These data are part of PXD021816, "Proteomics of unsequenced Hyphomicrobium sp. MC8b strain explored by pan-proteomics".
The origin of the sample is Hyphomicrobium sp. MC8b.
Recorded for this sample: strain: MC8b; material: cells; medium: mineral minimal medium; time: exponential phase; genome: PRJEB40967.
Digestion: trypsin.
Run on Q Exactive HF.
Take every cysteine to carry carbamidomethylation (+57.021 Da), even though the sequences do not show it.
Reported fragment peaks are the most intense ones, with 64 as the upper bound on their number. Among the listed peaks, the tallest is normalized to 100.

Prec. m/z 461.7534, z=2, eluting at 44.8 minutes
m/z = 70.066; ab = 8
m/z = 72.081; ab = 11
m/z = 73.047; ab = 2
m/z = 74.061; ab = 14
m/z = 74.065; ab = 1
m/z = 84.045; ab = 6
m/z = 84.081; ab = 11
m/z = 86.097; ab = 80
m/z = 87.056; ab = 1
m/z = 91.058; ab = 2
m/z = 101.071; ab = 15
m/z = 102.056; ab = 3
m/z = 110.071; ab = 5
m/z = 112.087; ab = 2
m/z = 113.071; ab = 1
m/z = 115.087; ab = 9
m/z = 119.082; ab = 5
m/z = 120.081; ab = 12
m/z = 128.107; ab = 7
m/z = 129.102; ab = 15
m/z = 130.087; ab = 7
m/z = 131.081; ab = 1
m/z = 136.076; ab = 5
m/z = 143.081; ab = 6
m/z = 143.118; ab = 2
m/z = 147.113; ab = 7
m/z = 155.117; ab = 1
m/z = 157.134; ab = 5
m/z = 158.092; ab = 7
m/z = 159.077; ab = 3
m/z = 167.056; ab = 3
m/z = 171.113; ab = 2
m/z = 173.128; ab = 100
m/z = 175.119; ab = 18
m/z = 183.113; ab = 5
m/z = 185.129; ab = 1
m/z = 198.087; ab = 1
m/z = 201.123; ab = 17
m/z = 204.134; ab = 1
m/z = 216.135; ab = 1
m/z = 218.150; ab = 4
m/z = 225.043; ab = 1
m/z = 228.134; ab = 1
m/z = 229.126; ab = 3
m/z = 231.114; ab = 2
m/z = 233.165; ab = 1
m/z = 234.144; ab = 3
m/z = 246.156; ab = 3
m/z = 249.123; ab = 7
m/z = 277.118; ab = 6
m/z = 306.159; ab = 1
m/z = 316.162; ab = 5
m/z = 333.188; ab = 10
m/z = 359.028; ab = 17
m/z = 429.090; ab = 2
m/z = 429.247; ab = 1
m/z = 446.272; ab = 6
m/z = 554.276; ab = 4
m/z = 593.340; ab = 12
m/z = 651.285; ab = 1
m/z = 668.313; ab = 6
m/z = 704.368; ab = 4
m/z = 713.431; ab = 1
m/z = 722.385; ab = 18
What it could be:
- TVEFLSAR, probability 0.99
Mods: none | Elemental formula: C41H67N11O13 | Calculated mass: 921.4920 Da | Error: +0.3 ppm | Matched intensity: 67% | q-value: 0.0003 | Precursor neutral mass: 921.492 Da | Residues the ladder does not order: T1-V2
Peak identities: 72.081 is imm V | 74.061 is a1 | 84.045 is imm E-H2O | 86.097 is imm L/I | 102.056 is imm E | 112.087 is imm R-NH3 | 120.081 is imm F | 131.081 is internal-SA-CO | 158.092 is y1-NH3 | 159.077 is internal-SA | 173.128 is a2 | 175.119 is y1 | 183.113 is b2-H2O | 201.123 is b2 | 229.126 is y2-NH3 | 246.156 is y2 | 249.123 is internal-EF-CO | 277.118 is internal-EF | 316.162 is y3-NH3 | 333.188 is y3 | 429.247 is y4-NH3 | 446.272 is y4 | 593.340 is y5 | 704.368 is y6-H2O | 722.385 is y6